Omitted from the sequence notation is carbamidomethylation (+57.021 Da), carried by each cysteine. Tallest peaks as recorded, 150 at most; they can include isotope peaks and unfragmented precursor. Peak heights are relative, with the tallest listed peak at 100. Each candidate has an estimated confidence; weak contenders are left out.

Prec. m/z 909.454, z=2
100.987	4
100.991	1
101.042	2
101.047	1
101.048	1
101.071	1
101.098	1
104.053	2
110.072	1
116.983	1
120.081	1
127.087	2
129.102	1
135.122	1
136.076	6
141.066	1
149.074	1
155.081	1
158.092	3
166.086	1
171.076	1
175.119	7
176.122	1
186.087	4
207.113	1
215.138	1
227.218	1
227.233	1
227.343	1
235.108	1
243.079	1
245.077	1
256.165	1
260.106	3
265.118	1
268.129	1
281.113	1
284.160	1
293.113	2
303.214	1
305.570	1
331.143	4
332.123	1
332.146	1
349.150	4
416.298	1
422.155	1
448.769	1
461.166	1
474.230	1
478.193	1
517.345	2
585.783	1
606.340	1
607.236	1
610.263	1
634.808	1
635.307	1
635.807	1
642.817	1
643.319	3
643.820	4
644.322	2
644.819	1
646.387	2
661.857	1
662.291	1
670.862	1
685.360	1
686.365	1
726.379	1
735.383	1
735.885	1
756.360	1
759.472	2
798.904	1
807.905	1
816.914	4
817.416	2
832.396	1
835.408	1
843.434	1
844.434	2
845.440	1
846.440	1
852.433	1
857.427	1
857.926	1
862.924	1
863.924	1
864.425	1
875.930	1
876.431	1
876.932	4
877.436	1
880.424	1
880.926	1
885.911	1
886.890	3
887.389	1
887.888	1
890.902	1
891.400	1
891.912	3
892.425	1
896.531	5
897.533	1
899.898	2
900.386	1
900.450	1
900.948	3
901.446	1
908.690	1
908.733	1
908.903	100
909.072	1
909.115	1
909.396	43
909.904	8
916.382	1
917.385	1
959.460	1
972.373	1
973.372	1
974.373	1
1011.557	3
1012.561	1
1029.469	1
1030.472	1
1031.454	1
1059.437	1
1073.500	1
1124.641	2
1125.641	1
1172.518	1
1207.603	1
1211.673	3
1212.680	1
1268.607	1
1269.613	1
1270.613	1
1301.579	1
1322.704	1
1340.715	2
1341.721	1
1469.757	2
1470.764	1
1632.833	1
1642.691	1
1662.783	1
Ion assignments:
- y1 +R, 175.119
- y2 +K, 303.214
- y3 +L, 416.298
- y4 +T, 517.345
- y5 +E, 646.387
- y6 +L, 759.472
- y7 +H, 896.531
- y7^2+, 448.769
- y8 +D, 1011.557
- y9 +L, 1124.641
- y10 +S, 1211.673
- y10^2+, 606.340
- y11 +E, 1340.715
- y11^2+, 670.862
- y12 +E, 1469.757
- y12^2+, 735.383
- y13 +Y, 1632.833
- y13^2+, 816.914
- y14^2+ +A, 852.433
- b2 +NA, 186.087
- b3 +Y, 349.150
- b4 +E, 478.193
- b5 +E, 607.236
- b9, 1059.437
- b10 +L, 1172.518
- y11-18, 1322.704
- y11-18^2+, 661.857
- y12-18^2+, 726.379
- y13-18^2+, 807.905
- y14-18^2+, 843.434
- b3-18, 331.143
- b3-17, 332.123
- b4-17, 461.166
- a2, 158.092
- p-18^2+, 900.450
- p-17^2+, 900.948
- internal AY-28, 207.113
- internal TL, 215.138
- internal AY, 235.108
- internal YE-28, 265.118
- internal YE, 293.113
- internal YEE, 422.155
- immonium H, 110.072
- immonium Y, 136.076
- y1 iso1, 176.122
- b3-18 iso1, 332.146
- y12^2+ iso1, 735.885
- y13^2+ iso1, 817.416
- y7 iso1, 897.533
- p-17^2+ iso1, 901.446
- y8 iso1, 1012.561
- y9 iso1, 1125.641
- y10 iso1, 1212.680
- y11 iso1, 1341.721
- y12 iso1, 1470.764
Putative peptide: NAYEESLDHLETLKR
Posterior probability: 99%
Molecular formula: C78H124N22O28 | Monoisotopic mass: 1816.8955 Da | Matched intensity: 27% | Backbone bonds with an ion: 14 of 14 | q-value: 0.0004 | Protein's organism: Mus musculus | Measured neutral mass: 1816.893 Da | Residues whose order the peaks leave open: none

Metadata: The sample material stems from Mus musculus. Sample conditions: treatment: pulsed SILAC heavy lysine diet. Proteolysis was carried out with trypsin. Fragmentation was done with HCD.